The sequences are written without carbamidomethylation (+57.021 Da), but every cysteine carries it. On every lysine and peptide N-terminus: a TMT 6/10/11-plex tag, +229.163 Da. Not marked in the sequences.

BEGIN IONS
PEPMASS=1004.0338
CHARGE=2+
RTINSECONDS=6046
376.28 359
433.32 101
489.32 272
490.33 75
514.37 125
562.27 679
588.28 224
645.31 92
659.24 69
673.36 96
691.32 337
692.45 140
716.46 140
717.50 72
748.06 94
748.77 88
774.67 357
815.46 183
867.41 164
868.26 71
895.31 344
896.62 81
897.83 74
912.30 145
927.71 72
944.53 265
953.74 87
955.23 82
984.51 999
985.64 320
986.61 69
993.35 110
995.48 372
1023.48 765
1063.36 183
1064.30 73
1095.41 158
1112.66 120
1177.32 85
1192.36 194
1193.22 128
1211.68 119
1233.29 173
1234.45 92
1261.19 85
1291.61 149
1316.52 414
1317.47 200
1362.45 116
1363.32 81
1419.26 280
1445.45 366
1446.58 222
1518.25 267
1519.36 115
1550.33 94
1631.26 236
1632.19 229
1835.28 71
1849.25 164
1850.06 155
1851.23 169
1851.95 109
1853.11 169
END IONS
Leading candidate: GCDEGFQPLGEVIK, confident
Modifications: only the fixed ones; Calculated monoisotopic mass: 2006.0549 Da; Mass error: -0.9 ppm; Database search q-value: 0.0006; Residues the ladder does not order: G1-D3, P8-L9, G10-E11
Explained peaks:
376.28: y1
489.32: y2
490.33: y2 iso1
562.27: b3
588.28: y3
659.24: y10^2
673.36: b4-H2O
691.32: b4
692.45: b4 iso1
748.06: b5
774.67: y5
867.41: a6
895.31: b6
984.51: y7
985.64: y7 iso1
1023.48: b7
1112.66: y8
1233.29: b9
1234.45: b9 iso1
1316.52: y10
1317.47: y10 iso1
1445.45: y11
1446.58: y11 iso1

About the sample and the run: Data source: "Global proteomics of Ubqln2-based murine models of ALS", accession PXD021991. Species listed for the study: Homo sapiens and Mus musculus. Urea lysis, reduction/alkylation, methanol-chloroform precipitation, LysC/trypsin digestion, TMT10-plex labelling, basic-pH reversed-phase fractionation (12 fractions), nanoLC C18 with SPS-MS3 on an Orbitrap Fusion. Sample details: material: hippocampus; tmt channels: Ubqln2 knockout and wild type littermates mixed; method: TMT10-plex SPS-MS3, Orbitrap Fusion; fraction: 2. The protease here was trypsin. Frag. method: CID. Fragments were measured at unit resolution, so match them within 0.5 m/z.